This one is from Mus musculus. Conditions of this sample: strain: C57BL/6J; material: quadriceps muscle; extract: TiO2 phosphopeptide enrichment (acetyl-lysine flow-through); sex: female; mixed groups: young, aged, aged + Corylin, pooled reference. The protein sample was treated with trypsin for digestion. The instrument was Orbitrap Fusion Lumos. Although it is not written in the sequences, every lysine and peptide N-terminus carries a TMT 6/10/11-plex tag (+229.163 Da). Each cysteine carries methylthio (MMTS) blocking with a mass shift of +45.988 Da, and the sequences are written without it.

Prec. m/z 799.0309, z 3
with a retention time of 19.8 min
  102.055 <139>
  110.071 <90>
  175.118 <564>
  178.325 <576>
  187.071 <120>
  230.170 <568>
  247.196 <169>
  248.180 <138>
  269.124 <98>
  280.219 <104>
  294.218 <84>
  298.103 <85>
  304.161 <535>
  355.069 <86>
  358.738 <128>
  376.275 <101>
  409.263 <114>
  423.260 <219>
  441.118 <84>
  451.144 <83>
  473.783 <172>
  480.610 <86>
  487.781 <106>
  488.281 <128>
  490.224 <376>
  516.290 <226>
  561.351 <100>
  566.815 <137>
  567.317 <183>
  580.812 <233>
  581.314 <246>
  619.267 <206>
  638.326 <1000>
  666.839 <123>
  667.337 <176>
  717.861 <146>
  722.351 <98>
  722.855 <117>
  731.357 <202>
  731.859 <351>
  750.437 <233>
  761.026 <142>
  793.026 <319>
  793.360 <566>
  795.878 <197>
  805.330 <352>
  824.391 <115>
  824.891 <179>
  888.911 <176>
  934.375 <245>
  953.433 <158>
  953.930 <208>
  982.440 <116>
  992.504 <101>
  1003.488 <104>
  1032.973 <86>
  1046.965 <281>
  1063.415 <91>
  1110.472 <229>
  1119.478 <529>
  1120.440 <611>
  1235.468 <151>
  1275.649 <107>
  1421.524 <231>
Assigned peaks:
- y1 +R, 175.118
- y2 +E, 304.161
- y4 +GE, 490.224
- y5 +E, 619.267
- y7 +GE, 805.330
- y8 +E, 934.375
- y9 +E, 1063.415
- y10 +G, 1120.440
- y11 +D, 1235.468
- y13 +GE, 1421.524
- b1²⁺ +K, 294.218
- b2²⁺ +E, 358.738
- b3²⁺ +E, 423.260
- b4²⁺ +E, 487.781
- b5²⁺ +G, 516.290
- b6²⁺ +E, 580.812
- b7 +D, 1275.649
- b7²⁺, 638.326
- b8²⁺ +G, 666.839
- b9²⁺ +E, 731.357
- b10²⁺ +E, 795.878
- b11²⁺ +G, 824.391
- b12²⁺ +E, 888.911
- b13²⁺ +E, 953.433
- b9-H2O²⁺, 722.351
- p-H2O³⁺, 793.026
- p-NH3³⁺, 793.360
- int(EG), 187.071
- Imm-E, 102.055
- intact tag, 230.170
- b4²⁺ 13C, 488.281
- b6²⁺ 13C, 581.314
- b8²⁺ 13C, 667.337
- b9-H2O²⁺ 13C, 722.855
- b9²⁺ 13C, 731.859
- b11²⁺ 13C, 824.891
- b13²⁺ 13C, 953.930
Top candidate: KEEEGEDGEEGEEGEER
How sure: 99%
Competing matches: none
Mods: only the fixed ones | Chemical formula: C90[13C]8H153N23[15N]2O44 | Intensity explained: 69% | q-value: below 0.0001 | Protein: SH3 domain-binding glutamic acid-rich protein (Sh3bgr, Q9WUZ7) | Location: 159-175 | Protein's organism: Mus musculus | Neutral mass: 2394.071 Da | Residues the ladder does not order: G14-E15